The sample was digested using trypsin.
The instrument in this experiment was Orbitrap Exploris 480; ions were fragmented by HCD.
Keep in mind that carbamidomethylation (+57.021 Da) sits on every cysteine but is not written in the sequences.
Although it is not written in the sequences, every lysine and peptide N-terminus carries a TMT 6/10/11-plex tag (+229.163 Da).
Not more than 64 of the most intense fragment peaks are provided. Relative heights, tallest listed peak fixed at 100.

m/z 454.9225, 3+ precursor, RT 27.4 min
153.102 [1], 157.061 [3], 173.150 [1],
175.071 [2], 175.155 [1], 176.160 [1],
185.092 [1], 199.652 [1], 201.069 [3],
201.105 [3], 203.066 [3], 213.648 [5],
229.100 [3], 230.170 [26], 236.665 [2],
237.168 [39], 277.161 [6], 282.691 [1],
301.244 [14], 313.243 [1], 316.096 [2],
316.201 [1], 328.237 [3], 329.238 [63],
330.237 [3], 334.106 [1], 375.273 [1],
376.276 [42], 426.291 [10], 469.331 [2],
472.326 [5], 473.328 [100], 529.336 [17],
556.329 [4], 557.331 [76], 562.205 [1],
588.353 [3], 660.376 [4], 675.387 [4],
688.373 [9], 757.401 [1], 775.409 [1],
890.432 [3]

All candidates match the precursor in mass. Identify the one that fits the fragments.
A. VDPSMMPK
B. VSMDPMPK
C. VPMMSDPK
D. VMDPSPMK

The answer is C. b and y ions matched in the spectrum: 5 for A, 5 for B, 11 for C and 2 for D.

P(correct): 99%
Peaks accounted for:
175.071  int(SD-CO)
201.105  int(PM-CO)
203.066  int(SD)
229.100  int(PM)
230.170  whole tag
237.168  y2++
301.244  a1
316.096  int(MSD-H2O)
329.238  b1
334.106  int(MSD)
376.276  y1
426.291  b2
473.328  y2
529.336  a3
557.331  b3
588.353  y3
660.376  a4
675.387  y4
688.373  b4
775.409  b5
890.432  b6